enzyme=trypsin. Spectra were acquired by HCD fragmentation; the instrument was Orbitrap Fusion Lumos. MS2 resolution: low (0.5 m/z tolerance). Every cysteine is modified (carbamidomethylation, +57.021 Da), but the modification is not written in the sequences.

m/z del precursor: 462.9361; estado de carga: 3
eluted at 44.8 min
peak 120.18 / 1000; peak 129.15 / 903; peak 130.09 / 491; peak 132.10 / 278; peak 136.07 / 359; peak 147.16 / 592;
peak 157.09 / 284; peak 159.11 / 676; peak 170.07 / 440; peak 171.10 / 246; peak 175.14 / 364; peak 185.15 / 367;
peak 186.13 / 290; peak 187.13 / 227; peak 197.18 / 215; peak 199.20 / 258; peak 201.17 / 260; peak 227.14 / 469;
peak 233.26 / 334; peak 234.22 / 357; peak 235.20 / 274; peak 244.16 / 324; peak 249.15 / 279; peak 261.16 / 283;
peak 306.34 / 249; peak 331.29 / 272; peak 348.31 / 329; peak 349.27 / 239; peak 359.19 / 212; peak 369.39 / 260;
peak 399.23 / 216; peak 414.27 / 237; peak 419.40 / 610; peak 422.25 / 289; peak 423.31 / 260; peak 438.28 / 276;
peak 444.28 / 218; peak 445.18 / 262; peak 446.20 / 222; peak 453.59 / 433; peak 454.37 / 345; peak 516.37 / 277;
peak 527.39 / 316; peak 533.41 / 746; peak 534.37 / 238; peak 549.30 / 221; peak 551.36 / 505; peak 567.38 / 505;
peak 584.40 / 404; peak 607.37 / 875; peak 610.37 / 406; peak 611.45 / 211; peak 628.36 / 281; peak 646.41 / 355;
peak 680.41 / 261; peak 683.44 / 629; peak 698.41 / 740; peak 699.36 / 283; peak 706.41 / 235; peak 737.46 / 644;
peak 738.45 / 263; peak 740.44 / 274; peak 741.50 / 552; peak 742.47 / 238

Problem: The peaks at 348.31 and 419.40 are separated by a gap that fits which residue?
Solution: A gap of 71.09 fits alanine (A), residue mass 71.04.

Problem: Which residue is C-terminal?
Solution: K = lysine.

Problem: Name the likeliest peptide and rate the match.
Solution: KGDILTLLNASNK
Confidence: near certain, 99%

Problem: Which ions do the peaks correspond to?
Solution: 129.15 is y1-H2O | 533.41 is y5 | 419.40 is y4 | 147.16 is y1 | 741.50 is b7 | 646.41 is y6 | 348.31 is y3 | 527.39 is b5 | 261.16 is y2 | 628.36 is b6 or y6-H2O | 534.37 is y5+i | 742.47 is b7+i | 414.27 is b4